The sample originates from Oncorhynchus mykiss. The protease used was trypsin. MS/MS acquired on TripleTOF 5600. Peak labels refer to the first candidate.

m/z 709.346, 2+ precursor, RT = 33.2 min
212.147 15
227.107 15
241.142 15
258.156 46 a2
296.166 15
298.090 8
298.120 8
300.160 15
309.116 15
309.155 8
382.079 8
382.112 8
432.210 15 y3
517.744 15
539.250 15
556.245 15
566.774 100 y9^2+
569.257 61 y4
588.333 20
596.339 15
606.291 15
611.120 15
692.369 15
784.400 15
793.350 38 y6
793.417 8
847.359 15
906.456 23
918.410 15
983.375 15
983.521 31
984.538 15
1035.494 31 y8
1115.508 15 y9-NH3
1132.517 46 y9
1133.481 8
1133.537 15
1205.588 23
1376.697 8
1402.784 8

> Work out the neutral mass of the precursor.
1416.677 Da, calculated as (m/z − 1.00728) × 2.

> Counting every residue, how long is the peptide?
Residue count: 11.

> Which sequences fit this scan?
WVPEISHHC(cam)PR (almost certain, 98%)